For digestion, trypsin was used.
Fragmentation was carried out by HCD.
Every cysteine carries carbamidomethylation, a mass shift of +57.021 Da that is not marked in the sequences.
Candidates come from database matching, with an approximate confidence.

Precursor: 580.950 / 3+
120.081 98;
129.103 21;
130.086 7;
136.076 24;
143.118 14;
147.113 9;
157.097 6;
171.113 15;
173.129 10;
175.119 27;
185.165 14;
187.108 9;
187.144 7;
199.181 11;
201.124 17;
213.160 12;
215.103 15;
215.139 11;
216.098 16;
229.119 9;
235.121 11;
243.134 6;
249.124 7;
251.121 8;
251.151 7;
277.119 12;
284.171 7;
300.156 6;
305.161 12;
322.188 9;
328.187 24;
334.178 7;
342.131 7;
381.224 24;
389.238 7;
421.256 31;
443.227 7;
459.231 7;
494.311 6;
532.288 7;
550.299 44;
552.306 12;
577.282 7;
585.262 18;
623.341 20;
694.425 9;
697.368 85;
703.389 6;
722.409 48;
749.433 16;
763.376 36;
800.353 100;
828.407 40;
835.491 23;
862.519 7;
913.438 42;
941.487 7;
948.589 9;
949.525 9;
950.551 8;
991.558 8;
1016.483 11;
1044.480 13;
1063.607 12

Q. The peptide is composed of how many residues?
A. Residues: 14.

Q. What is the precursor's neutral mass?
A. The neutral mass is 1739.828 Da, from (m/z − 1.00728) × 3.

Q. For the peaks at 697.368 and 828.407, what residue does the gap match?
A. The observed gap, 131.039, agrees with the residue mass of methionine (M), 131.040.

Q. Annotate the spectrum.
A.
* 175.119 = y1
* 322.188 = y2
* 421.256 = y3
* 550.299 = y4
* 697.368 = y5
* 828.407 = y6
* 941.487 = y7
* 763.376 = y12^2+
* 216.098 = b2
* 459.231 = b4
* 800.353 = b7
* 913.438 = b8
* 1044.480 = b9
* 305.161 = y2-17
* 532.288 = y4-18
* 1016.483 = a9
* 201.124 = int DI-28
* 229.119 = int DI
* 249.124 = int FE-28
* 277.119 = int FE
* 342.131 = int PED
* 120.081 = immonium F

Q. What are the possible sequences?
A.
  SQSRPEDIMFEVFR - 0.99

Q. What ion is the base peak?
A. At m/z 800.353: b7, corresponding to the first 7 residues (SQSRPED), charge 1+.